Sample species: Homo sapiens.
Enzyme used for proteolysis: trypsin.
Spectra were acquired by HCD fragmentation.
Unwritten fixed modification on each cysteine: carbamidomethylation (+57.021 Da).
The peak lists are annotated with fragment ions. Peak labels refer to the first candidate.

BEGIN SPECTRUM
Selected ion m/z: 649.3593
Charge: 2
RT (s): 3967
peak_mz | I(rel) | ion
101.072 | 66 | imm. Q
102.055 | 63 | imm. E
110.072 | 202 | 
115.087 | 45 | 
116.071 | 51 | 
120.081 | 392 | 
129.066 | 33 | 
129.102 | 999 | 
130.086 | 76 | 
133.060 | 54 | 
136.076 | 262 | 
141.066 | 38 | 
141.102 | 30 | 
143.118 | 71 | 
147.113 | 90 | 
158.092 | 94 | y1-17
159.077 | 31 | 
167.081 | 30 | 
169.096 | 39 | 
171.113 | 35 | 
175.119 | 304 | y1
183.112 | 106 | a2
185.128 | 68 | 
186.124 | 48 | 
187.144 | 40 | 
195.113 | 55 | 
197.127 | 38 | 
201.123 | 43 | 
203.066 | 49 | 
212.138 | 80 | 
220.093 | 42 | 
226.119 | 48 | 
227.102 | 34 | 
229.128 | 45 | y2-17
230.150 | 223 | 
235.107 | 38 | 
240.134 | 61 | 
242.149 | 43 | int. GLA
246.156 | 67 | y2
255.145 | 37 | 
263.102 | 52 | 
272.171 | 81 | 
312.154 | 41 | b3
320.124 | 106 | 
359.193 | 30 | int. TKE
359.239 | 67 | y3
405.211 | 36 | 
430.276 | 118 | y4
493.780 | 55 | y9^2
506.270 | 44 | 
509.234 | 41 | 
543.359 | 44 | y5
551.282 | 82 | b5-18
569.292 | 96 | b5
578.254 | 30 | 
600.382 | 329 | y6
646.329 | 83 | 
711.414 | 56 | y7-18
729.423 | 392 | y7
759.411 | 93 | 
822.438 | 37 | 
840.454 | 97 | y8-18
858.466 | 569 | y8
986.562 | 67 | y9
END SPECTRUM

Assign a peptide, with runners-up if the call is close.
(pyro)-QVTKEEGLALAR
Match probability: 99%